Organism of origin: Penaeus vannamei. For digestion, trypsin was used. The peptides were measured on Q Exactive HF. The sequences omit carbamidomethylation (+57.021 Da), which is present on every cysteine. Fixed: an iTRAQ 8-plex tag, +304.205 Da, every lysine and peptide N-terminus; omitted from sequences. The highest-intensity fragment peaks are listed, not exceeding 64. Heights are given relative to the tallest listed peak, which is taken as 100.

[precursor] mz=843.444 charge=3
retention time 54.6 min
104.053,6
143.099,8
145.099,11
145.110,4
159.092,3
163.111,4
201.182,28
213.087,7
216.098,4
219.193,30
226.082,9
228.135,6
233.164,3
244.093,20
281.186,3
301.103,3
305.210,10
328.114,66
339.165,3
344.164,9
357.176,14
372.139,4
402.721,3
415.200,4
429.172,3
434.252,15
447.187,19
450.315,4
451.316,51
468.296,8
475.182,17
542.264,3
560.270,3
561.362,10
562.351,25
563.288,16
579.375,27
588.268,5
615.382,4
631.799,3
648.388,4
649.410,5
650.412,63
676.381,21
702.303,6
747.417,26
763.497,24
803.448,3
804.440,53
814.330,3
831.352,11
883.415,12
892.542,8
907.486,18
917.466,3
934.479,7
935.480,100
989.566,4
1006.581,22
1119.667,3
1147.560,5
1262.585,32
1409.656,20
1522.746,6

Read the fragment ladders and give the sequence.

Given a precursor m/z of 843.444 and a charge of 3+, the neutral mass equals 2527.310 Da.

y series, read from the C-terminus, starting from water plus a proton (19.018):
y1 451.316: +432.298 = K(+304.21)
y2 579.375: +128.059 = Q
y3 650.412: +71.037 = A
y4 763.497: +113.085 = L/I
y5 892.542: +129.045 = E
y6 1006.581: +114.039 = N
y7 1119.667: +113.086 = L/I
End of the y ladder to MH+: 1408.65 = an unresolved gap

Reading the b ions from the N-terminus, with a proton (1.007) as the start:
b1 434.252: +433.245 = E with the terminal +304.21
b3 676.381: +242.129 = possibly E + L/I (order not shown)
b4 747.417: +71.036 = A
b5 804.440: +57.023 = G
b6 935.480: +131.040 = M
b8 1147.560: +212.080 = possibly D + P (order not shown)
b9 1262.585: +115.025 = D
b10 1409.656: +147.071 = F
b11 1522.746: +113.090 = L/I

So far the sequence reads E{242.129}AGM{212.080}DFLNELAQK, with masses in place of the unread parts. L = Leu or Ile.

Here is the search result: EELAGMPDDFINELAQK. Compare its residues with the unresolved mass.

The gap of 242.129 is EL, calculated 242.127.
The gap of 212.080 is PD, calculated 212.080.
Whole peptide: calculated 2527.309 Da, measured 2527.310.

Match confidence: confident, 99%
Annotation: 451.316 y_1; 579.375 y_2; 650.412 y_3; 763.497 y_4; 892.542 y_5; 1006.581 y_6; 1119.667 y_7; 434.252 b_1; 676.381 b_3; 747.417 b_4; 804.440 b_5; 935.480 b_6; 1147.560 b_8; 1262.585 b_9; 1409.656 b_10; 1522.746 b_11; 561.362 y_2-H2O; 562.351 y_2-NH3; 917.466 b_6-H2O; 648.388 a_3; 907.486 a_6; 213.087 int. PD; 216.098 int. NE-CO; 226.082 int. NE-H2O; 228.135 int. IN; 244.093 int. NE; 328.114 int. PDD; 339.165 int. INE-H2O; 357.176 int. INE; 475.182 int. PDDF; 588.268 int. PDDFI; 702.303 int. PDDFIN; 104.053 Imm-M; 305.210 tag ion